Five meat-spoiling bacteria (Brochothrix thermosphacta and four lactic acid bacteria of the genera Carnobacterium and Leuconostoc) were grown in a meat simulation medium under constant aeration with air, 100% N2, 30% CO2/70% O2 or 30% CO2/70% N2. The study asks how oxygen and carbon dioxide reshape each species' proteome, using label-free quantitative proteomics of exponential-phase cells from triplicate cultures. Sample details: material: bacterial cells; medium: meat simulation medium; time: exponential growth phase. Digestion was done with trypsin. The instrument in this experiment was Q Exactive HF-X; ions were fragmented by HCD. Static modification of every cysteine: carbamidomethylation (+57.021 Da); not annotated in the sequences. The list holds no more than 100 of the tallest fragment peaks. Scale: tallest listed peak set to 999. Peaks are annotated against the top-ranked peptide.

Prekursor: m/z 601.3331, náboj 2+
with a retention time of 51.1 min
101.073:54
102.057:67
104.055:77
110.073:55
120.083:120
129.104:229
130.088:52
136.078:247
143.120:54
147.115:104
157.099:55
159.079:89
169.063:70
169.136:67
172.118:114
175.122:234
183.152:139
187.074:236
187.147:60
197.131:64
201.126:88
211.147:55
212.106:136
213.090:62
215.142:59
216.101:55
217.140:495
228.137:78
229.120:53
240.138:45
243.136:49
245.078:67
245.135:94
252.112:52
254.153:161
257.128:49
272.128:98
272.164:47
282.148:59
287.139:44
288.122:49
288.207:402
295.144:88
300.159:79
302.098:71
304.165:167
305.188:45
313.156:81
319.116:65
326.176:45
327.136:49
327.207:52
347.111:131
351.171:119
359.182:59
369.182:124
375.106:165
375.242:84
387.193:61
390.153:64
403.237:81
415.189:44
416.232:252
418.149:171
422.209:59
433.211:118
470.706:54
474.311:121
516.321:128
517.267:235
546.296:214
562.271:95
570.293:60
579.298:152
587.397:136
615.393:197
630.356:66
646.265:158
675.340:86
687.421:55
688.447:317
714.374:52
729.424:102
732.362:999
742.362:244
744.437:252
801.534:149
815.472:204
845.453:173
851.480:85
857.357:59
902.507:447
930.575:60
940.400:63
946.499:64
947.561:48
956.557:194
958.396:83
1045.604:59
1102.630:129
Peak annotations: 175.122 -> y1 +R, 288.207 -> y2 +L, 403.237 -> y3 +D, 516.321 -> y4 +I, 615.393 -> y5 +V, 744.437 -> y6 +E, 815.472 -> y7 +A, 902.507 -> y8 +S, 187.074 -> b2 +EG, 300.159 -> b3 +I, 387.193 -> b4 +S, 169.063 -> b2-H2O, 282.148 -> b3-H2O, 369.182 -> b4-H2O, 102.057 -> a1, 159.079 -> a2, 272.164 -> a3, 288.122 -> int. SAE
ID: EGISAEVIDLR (confident, 99%)
Monoisotopic mass: 1200.6350 Da
Error: +13.8 ppm
Matched intensity: 23%
Protein: Alpha-ketoacid dehydrogenase subunit beta (pdhB, A0A1D2LSI4)
Residues: 227-237
Observed mass: 1200.652 Da
Residues whose order the peaks leave open: E1-G2
Probably co-isolated: KPFYLTTPIYYPSGR (3+), giving 416.232 -> y4, 579.298 -> y5, 742.362 -> y6, 851.480 -> b7